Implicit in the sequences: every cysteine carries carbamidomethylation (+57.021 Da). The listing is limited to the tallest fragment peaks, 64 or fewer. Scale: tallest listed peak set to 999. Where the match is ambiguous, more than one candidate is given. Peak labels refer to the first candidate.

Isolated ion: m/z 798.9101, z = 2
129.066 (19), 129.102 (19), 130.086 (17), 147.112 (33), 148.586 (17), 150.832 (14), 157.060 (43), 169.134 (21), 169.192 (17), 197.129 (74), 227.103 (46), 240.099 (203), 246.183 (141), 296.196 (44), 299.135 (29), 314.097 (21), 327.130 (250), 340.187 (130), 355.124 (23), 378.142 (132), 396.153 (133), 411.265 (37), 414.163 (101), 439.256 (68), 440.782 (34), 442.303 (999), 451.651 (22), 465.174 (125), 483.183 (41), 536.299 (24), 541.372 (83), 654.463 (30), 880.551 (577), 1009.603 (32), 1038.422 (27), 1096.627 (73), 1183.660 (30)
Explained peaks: 129.102 y1-H2O+, 130.086 y1-NH3+, 147.112 y1+, 169.134 internal-VP-CO, 197.129 internal-VP, 227.103 internal-EP, 240.099 b2+, 246.183 y2+, 296.196 internal-VPV, 299.135 a3+, 327.130 b3+, 340.187 internal-PEL, 396.153 b4-H2O+, 414.163 b4+, 439.256 internal-PELV, 440.782 y8++, 442.303 y4+, 483.183 b5-H2O+, 541.372 y5+, 654.463 y6+, 880.551 y8+, 1009.603 y9+, 1096.627 y10+, 1183.660 y11+
Peptide: [-17.0265]-QQSSSSEPELVPVVK
Chance of being right: 0.99
Formula: C69H113N17O26 | Monoisotopic mass: 1595.8043 Da | Mass error: +0.9 ppm | Precursor neutral mass: 1595.806 Da | Residues the ladder does not order: Q1-Q2, P8-E9, P12-V13

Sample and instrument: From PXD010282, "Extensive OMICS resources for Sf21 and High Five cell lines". Species listed for the study: Spodoptera frugiperda and Trichoplusia ni. The sample: strain: High Five; material: cells; extract: tryptic peptides, high pH reversed-phase prefractionated; method: MaxQuant Andromeda peak list, HCD FTMS. Cleaved with trypsin. Fragments with a clear isotope pattern were recalculated as singly charged ions.